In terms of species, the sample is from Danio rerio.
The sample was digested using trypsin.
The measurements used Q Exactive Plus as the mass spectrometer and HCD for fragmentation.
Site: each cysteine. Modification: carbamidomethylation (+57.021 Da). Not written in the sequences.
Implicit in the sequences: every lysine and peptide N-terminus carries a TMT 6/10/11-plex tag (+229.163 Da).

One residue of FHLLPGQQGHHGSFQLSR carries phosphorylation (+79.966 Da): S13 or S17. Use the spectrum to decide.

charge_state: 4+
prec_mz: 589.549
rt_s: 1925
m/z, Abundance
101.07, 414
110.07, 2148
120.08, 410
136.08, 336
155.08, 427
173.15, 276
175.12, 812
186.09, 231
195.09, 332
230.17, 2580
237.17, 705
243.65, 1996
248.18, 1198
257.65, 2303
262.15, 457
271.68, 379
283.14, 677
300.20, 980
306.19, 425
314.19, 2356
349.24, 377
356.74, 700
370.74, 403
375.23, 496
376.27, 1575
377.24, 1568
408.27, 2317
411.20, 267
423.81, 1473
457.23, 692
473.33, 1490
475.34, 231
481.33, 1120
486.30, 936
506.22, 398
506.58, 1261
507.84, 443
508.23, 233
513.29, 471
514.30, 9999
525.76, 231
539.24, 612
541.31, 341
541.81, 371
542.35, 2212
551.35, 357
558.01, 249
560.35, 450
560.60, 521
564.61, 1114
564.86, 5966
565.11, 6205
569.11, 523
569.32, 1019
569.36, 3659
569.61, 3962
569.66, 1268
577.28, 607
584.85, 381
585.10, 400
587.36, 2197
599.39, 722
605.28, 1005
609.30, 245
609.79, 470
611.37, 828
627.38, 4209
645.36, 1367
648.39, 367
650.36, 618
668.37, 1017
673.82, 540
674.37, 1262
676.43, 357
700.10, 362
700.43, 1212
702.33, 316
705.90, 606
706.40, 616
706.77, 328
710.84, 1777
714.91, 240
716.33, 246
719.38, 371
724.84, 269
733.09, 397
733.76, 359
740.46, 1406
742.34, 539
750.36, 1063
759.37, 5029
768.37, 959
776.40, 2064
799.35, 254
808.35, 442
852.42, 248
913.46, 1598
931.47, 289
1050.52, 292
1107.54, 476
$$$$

Position of the modification: S13. Written out: FHLLPGQQGHHGS(+79.97)FQLSR. Checked against y2+ at 262.15, y3+ at 375.23 and y5+ at 650.36: S13 fits, no fit for S17.

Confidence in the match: firm, 99%
Identified fragments:
Imm-Q: 101.07
Imm-H: 110.07
Imm-F: 120.08
y1+: 175.12
whole tag: 230.17
b2++: 257.65
y2+: 262.15
internal PGQ: 283.14
b3++: 314.19
a1+: 349.24
b4++: 370.74
y3+: 375.23
b1+: 377.24
internal PGQQ: 411.20
y8-H3PO4++: 457.23
a2+: 486.30
y8++: 506.22
b2+: 514.30
y9-H3PO4++: 525.76
y14+++: 539.24
a3+: 599.39
internal PGQQGH: 605.28
b3+: 627.38
y5+: 650.36
y13-H3PO4++: 710.84
y6-H3PO4+: 719.38
b4+: 740.46
y14-H3PO4++: 759.37
y7-H3PO4+: 776.40
y6-H2O+: 799.35
y14++: 808.35
y8-H3PO4+: 913.46
y9-H3PO4+: 1050.52
y10-H3PO4+: 1107.54